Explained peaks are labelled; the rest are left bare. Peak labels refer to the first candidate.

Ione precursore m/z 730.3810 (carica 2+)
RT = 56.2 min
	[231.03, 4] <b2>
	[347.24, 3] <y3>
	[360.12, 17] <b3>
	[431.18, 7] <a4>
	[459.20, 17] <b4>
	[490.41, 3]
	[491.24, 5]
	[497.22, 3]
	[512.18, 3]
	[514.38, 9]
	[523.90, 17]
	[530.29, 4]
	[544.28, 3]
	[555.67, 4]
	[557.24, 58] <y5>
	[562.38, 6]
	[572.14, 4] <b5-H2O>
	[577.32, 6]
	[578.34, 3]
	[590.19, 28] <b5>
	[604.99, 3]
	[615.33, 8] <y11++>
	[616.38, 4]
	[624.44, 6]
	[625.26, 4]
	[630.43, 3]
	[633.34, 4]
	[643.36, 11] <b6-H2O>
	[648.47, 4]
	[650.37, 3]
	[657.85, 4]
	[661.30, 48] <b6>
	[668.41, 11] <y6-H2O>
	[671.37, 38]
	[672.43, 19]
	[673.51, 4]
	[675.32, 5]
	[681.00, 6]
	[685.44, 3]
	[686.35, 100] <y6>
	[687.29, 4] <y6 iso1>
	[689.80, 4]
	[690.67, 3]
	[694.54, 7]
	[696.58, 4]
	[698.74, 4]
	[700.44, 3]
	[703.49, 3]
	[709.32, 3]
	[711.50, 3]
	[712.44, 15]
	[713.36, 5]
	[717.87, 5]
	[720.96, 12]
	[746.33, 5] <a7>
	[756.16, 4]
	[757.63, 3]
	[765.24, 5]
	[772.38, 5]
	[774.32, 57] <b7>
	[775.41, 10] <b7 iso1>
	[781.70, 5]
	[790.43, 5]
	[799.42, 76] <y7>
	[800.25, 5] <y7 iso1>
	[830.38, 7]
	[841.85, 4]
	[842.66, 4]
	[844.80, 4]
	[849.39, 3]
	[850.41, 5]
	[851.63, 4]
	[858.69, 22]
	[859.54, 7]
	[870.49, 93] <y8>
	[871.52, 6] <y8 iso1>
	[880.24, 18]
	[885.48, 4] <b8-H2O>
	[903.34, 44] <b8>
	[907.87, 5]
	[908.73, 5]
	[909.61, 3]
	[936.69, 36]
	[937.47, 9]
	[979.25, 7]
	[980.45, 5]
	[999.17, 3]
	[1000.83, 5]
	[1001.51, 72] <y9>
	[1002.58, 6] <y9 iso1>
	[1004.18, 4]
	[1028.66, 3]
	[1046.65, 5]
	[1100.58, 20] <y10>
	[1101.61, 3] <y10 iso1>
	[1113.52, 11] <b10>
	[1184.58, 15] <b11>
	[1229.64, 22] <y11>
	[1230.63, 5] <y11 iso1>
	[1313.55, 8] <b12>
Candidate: VMEVMAIEPLAEK
Assignment confidence: 99%
Mods: none | Formula: C64H110N14O20S2 | Calculated monoisotopic mass: 1458.7462 Da | Backbone bonds with an ion: 10 of 12 | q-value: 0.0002 | Order not fixed by the main ion series: V1-M2, P9-L10

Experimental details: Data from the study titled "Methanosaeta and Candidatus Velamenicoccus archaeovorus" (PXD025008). The sample: run type: fraction series; organism: Methanosaeta and Candidatus Velamenicoccus archaeovorus (enrichment culture); material: cells; medium: methanogenic medium with limonene as carbon source; extract: 10 000 S pellet (10kS cells); fraction: gel slice 02. Digestion: trypsin. Fragmentation: CID; instrument: LTQ Orbitrap Velos. Low-resolution MS/MS; allow 0.5 m/z on fragment masses.